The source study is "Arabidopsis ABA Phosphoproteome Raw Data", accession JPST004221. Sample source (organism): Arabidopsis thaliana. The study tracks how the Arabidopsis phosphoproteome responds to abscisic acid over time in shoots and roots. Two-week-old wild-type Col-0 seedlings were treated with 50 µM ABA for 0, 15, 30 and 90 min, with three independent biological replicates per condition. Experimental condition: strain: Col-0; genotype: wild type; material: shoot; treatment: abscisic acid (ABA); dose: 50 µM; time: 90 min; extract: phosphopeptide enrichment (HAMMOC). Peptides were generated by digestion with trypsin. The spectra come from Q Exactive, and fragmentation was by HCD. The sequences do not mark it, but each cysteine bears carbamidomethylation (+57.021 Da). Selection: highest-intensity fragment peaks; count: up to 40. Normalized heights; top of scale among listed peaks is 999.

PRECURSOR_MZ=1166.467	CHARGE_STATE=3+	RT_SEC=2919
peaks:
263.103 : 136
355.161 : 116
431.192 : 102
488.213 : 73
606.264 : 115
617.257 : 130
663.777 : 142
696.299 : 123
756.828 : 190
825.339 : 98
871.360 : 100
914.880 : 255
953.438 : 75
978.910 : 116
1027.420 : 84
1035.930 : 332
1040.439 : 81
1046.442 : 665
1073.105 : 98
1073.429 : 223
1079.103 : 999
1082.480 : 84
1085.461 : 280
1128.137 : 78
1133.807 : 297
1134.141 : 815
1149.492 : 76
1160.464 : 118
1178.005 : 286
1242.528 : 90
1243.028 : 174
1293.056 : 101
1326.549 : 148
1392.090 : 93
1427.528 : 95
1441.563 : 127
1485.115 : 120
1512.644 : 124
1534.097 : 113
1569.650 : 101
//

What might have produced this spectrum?
FDPAGES[+79.9663]ETEGQVNQSNDSVDEEKENCSSTK
Est. probability: 95%
Next best: FDPAGESET[+79.9663]EGQVNQSNDSVDEEKENCSSTK, 5%

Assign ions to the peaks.
696.299 [y6]; 825.339 [y7]; 953.438 [y8]; 1082.480 [y9]; 606.264 [y10(2+)]; 1326.549 [y11]; 663.777 [y11(2+)]; 1512.644 [y13]; 756.828 [y13(2+)]; 871.360 [y15(2+)]; 914.880 [y16(2+)]; 978.910 [y17(2+)]; 1035.930 [y18(2+)]; 1085.461 [y19(2+)]; 1149.492 [y20(2+)]; 1178.005 [y21(2+)]; 1242.528 [y22(2+)]; 1293.056 [y23(2+)]; 1534.097 [y27(2+)]; 1079.103 [y29(3+)]; 263.103 [b2]; 431.192 [b4]; 488.213 [b5]; 617.257 [b6]; 1427.528 [b13]; 1027.420 [y18-NH3(2+)]; 1392.090 [y25-H3PO4(2+)]; 1485.115 [y27-H3PO4(2+)]; 1133.807 [p-H3PO4(3+)]; 1160.464 [p-H2O(3+)]; 355.161 [internal PAGE]; 1134.141 [p-H3PO4(3+) 13C]; 1243.028 [y22(2+) 13C]